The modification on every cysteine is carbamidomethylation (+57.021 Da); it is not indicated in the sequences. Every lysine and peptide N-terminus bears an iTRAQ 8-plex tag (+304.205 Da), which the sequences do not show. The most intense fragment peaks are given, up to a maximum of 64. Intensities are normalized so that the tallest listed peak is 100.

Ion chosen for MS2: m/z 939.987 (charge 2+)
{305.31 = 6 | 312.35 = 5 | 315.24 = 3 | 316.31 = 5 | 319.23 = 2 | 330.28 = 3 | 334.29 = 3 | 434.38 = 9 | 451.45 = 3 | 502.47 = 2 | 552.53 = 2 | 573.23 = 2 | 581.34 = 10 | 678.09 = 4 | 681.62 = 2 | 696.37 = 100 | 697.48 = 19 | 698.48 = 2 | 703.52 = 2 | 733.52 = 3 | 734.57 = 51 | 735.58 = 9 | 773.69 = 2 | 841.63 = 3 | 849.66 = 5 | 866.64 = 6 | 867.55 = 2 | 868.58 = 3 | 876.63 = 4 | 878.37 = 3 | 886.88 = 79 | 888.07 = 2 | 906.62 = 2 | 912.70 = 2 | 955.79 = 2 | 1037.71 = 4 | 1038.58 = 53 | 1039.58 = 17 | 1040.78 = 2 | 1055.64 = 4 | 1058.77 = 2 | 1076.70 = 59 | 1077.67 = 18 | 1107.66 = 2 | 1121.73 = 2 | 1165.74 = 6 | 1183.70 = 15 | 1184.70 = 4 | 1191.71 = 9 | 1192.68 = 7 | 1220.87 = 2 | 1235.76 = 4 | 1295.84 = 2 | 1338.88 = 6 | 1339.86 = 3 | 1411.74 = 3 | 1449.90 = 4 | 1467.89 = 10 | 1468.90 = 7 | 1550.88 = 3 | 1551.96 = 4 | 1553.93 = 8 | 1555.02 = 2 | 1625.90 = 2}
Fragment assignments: y(1) +K (451.45) | y(5) (912.70) | y(8) +ATV (1183.70) | b(2) +FE (581.34) | b(3) +D (696.37) | b(5) +AT (868.58) | y(1)-NH3 (434.38) | b(10)-NH3 (1411.74) | y(8) iso1 (1184.70)
Hits:
* FEDATVQSDMK - 0.85
PTMs: only the fixed ones
Calculated mass: 1877.9654 Da
Matched intensity: 24%
Protein match: Heat shock-related 70 kDa protein 2 (Hspa2, P14659)
Position in protein: 79-89

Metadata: Species of origin: Rattus rattus. Conditions of this sample: material: INS-1E insulinoma cells; strain: INS-1E. Protease for the digest: trypsin. The fragmentation method was CID, and the measurements were made on LTQ Orbitrap Velos. Fragment m/z values are accurate only to about 0.5.